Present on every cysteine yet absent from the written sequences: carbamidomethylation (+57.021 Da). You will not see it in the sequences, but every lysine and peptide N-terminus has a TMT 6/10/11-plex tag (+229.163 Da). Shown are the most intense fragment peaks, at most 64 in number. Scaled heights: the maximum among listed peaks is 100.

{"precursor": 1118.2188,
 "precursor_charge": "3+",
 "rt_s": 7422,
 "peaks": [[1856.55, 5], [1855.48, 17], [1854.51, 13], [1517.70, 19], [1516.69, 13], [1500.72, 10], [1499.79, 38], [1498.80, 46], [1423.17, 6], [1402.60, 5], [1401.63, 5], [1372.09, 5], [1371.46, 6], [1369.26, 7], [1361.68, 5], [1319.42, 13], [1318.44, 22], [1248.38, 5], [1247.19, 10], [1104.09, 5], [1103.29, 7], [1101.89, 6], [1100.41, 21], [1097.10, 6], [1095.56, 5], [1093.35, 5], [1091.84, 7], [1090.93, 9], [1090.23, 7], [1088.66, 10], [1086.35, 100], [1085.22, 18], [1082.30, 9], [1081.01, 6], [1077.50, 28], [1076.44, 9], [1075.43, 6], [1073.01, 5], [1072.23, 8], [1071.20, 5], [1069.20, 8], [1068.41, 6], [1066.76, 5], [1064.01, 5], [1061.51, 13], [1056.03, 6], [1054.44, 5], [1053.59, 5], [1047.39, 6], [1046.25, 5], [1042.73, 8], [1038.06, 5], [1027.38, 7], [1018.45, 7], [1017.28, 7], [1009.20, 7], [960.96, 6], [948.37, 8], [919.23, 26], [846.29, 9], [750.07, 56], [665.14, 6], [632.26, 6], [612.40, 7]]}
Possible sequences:
- ESWPGMGSGEAPTPLQPPEEVTPHPATPAR (90%)
Modified residues: only the fixed ones; Elemental formula: C145[13C]4H227N38[15N]O47S; Species: Homo sapiens; Neutral mass: 3351.635 Da; Order not fixed by the main ion series: E1-W3, P4-S8, G9-E10, P12-T13, P14-Q16, P18-E20, V21-T22, P23-H24, P25-R30
Peak identities: y6 = 612.40 | b3 = 632.26 | y14²⁺ = 750.07 | y8 = 846.29 | y17²⁺ or b16-H2O²⁺ = 919.23 | y10 = 1046.25 | y20²⁺ = 1053.59 | b8 = 1061.51 | b9-H2O = 1100.41 | b10 = 1247.19 | b10+i = 1248.38 | b11 = 1318.44 | b11+i = 1319.42 | y13 = 1401.63 | y13+i = 1402.60 | y14 = 1498.80 | y14+i = 1499.79 | b13 = 1516.69

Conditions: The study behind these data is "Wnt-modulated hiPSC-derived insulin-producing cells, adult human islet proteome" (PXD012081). This sample is of Homo sapiens origin. The sample: run type: fraction series; material: hiPSC-derived pancreatic endocrine cells and adult pancreatic islets (mixed in TMT pool); extract: basic pH reversed-phase peptide fraction. Digestion enzyme: trypsin. Peptides were fragmented with CID and the spectra were recorded on Orbitrap Fusion. Expect fragment mass errors of up to 0.5 m/z.